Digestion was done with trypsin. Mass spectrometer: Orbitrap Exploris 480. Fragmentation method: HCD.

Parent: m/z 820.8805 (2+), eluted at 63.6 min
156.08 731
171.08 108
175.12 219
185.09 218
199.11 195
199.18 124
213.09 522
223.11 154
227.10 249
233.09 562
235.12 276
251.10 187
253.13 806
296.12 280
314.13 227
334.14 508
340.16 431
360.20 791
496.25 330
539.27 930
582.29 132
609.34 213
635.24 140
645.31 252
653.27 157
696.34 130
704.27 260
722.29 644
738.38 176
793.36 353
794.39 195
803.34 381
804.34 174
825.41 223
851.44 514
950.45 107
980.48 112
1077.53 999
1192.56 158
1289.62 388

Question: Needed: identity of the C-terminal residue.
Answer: Residue: histidine (H).

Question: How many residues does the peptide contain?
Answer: Peptide length = 16 residues.

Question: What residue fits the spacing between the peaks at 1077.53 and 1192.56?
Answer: Peak-to-peak difference 115.03; matches aspartate (D), residue mass 115.03.

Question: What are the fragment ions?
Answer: 156.08 y1; 253.13 y2; 340.16 y3; 496.25 y5; 609.34 y6; 851.44 y9; 980.48 y10; 1077.53 y11; 539.27 y11^2; 1192.56 y12; 1289.62 y13; 645.31 y13^2; 251.10 b2; 235.12 y2-18; 233.09 b2-18; 334.14 b3-18; 223.11 a2; 185.09 internal SP; 199.11 internal TP; 213.09 internal PD; 227.10 internal PE; 296.12 internal TPD-18; 314.13 internal TPD; 582.29 internal PEGGQL

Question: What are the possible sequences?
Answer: YSTPDPEGGQLGVSPH, probability 0.99

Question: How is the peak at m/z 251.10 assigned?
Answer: The signal at m/z 251.10 corresponds to b2, namely the first 2 residues (YS), charge 1+.

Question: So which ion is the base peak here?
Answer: m/z 1077.53 corresponds to y11, i.e. the last 11 residues (PEGGQLGVSPH), charge 1+.

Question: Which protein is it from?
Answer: Ubiquitin carboxyl-terminal hydrolase (A0A8R2AHL9), residues 387 to 402.

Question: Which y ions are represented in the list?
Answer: y1, y2, y3, y5, y6, y9, y10, y11, y12 and y13.